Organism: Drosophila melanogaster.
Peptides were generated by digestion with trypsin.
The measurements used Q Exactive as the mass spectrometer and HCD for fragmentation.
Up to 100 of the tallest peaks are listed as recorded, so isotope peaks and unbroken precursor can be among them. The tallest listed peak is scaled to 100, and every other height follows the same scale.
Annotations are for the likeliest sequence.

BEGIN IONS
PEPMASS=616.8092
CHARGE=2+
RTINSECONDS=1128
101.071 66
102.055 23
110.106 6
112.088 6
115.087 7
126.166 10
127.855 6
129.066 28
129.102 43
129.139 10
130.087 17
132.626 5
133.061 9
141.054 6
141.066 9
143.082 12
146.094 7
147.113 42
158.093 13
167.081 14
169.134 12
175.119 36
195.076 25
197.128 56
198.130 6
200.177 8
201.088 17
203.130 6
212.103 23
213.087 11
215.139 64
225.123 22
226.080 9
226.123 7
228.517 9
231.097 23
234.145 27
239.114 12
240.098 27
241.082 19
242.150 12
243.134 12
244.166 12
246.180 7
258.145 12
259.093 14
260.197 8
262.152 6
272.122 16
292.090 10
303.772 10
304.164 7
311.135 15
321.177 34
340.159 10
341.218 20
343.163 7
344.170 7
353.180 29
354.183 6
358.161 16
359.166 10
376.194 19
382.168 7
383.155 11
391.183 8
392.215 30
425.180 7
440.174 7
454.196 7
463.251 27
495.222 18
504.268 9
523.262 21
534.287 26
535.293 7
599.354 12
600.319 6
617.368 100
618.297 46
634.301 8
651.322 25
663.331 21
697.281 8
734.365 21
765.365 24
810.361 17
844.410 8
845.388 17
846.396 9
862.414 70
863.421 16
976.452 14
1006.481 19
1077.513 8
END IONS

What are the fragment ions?
m/z 147.11: y1 +K
m/z 234.15: y2 +S
m/z 321.18: y3 +S
m/z 392.22: y4 +A
m/z 463.25: y5 +A
m/z 534.29: y6 +A
m/z 663.33: y7 +E
m/z 734.37: y8 +A
m/z 243.13: b2 +EL
m/z 129.10: y1-H2O
m/z 130.09: y1-NH3
m/z 844.41: y9-H2O
m/z 225.12: b2-H2O
m/z 353.18: b3-H2O
m/z 102.06: a1
m/z 215.14: a2
m/z 272.12: int AEA
m/z 343.16: int AEAA
m/z 101.07: Imm-Q
m/z 354.18: b3-H2O isotope
m/z 535.29: y6 isotope

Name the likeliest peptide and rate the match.
ELQQAEAAASSK 99%